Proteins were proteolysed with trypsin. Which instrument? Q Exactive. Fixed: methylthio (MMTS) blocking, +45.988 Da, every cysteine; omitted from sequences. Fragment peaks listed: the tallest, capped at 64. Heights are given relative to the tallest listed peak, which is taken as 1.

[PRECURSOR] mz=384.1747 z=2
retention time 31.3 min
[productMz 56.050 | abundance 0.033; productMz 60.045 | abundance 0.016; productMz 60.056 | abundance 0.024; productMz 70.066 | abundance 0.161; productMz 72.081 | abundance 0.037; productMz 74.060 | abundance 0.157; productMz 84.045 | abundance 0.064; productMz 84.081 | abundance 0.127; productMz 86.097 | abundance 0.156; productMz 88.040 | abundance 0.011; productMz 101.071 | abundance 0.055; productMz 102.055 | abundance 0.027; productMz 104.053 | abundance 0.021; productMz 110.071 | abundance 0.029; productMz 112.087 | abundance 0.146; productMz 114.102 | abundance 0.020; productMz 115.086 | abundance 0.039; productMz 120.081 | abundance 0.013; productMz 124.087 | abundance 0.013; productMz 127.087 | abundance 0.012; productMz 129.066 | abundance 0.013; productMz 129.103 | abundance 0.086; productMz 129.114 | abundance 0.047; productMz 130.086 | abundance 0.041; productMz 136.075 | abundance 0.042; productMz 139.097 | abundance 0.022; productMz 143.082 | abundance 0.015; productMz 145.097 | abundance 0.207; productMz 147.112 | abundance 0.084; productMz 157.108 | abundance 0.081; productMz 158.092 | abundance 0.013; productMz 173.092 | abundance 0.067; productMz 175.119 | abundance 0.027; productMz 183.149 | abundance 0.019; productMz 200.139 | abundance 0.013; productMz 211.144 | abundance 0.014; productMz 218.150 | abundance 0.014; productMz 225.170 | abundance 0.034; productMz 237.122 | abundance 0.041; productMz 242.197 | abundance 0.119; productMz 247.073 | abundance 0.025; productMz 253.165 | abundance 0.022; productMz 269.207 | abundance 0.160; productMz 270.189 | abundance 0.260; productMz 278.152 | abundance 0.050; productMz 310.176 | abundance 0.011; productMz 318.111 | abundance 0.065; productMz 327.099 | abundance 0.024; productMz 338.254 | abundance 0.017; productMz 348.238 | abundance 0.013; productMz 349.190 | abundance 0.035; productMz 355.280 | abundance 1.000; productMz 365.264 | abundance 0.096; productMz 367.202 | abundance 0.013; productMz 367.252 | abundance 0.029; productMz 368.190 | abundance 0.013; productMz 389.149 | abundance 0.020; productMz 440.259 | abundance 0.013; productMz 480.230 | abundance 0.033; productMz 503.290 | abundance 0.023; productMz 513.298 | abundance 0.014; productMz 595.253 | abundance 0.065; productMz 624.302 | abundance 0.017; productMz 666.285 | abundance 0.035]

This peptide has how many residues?
The peptide is 7 residues long.

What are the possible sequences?
TADMAMK
Est. probability: 0.99
Competing matches: none

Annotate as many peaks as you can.
- y1 +K, 147.11
- y2 +M, 278.15
- y3 +A, 349.19
- y4 +M, 480.23
- y5 +D, 595.25
- b2 +TA, 173.09
- y1-H2O, 129.10
- y1-NH3, 130.09
- a1, 74.06
- a2, 145.10
- imm(K-NH3), 84.08
- imm(D), 88.04
- imm(M), 104.05

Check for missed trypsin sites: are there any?
No missed cleavages.

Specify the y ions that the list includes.
y1, y2, y3, y4 and y5.

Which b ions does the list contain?
b2.

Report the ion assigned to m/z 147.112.
At m/z 147.112 the ion is y1, which denotes the last residue (K), charge 1+.